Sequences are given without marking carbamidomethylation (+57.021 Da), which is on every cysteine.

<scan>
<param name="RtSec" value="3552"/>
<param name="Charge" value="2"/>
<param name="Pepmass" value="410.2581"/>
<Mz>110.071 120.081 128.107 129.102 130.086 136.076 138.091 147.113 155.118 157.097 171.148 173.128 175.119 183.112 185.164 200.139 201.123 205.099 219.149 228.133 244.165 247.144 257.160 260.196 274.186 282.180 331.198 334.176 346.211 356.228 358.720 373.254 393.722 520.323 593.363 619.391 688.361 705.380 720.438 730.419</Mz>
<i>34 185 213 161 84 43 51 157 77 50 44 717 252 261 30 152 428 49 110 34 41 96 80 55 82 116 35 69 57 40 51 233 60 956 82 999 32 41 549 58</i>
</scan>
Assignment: VTVFVVR (very high)
Mods: none | Formula: C39H66N10O9 | Error: +0.3 ppm | Cleavages seen: 6 of 6 | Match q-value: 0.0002 | Taxon: Marchantia polymorpha | Stretches of unproven order: none
Peak assignments:
619.391	y5
520.323	y4
173.128	a2
720.438	y6
201.123	b2
183.112	b2-H2O
175.119	y1
373.254	y3
120.081	imm. F
282.180	b3-H2O
219.149	internal VF-CO
247.144	internal VF
274.186	y2
257.160	y2-NH3
346.211	internal VFV
356.228	y3-NH3

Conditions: The biological source of the sample is Marchantia polymorpha. The sample: run type: fraction series; material: thallus with rhizoids; pooled conditions: Tak-1, Tak-2, Mpfer-1, Mpmri-1; extract: strong cation exchange fractionation; fraction: SCX fraction 8. Digestion protease: trypsin. MS2 spectra: HCD, acquired on Q Exactive Plus.